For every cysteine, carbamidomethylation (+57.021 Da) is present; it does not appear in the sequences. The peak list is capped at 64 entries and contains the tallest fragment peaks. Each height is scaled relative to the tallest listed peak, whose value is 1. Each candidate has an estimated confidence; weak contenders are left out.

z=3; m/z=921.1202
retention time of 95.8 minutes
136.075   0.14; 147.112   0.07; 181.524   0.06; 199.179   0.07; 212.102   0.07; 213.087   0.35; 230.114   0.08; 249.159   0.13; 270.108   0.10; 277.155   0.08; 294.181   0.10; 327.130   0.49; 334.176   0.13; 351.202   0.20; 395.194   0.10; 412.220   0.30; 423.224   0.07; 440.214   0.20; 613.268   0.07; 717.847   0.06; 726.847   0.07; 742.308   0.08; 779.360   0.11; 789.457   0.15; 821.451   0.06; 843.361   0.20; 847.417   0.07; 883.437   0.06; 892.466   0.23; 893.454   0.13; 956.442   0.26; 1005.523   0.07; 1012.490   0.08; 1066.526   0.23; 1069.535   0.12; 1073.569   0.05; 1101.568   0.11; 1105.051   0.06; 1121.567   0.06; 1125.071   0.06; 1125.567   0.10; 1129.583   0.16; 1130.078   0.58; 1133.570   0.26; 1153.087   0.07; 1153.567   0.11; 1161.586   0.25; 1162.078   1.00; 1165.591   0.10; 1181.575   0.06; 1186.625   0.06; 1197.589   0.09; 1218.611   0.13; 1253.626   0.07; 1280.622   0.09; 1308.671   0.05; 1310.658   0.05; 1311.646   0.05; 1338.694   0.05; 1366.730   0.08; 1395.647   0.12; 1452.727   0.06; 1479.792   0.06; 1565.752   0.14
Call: GGPDIGGGGAEREQGLLQILTEM(ox)DGFK
Match probability: 99%
Chemical formula: C117H189N33O42S
Matched intensity: 37%
Cleavages seen: 13 of 26
Protein's organism: Pisum sativum
Annotated peaks:
b4+ 327.130
a5+ 412.220
y8+ 956.442
y22++ 1161.586
b22-NH3++ 1066.526
y3+ 351.202
b5+ 440.214
y7+ 843.361
y3-NH3+ 334.176
y9+ 1069.535
y7-CH4SO+ 779.360
int(GPD) 270.108
y2+ 294.181
y10+ 1197.589
y6+ 742.308
y2-NH3+ 277.155
y9-CH4SO+ 1005.523
y5+ 613.268
b3+ 212.102
y1+ 147.112
b16-NH3++ 717.847
y11+ 1310.658

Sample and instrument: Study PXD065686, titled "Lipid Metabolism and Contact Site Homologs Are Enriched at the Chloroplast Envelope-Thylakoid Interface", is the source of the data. The sample comes from Lathyrus oleraceus. Sample conditions: material: chloroplast membrane fraction; extract: sucrose gradient membrane fraction, in-gel tryptic digest. Protease: trypsin. Mass spectrometer used: Orbitrap Eclipse.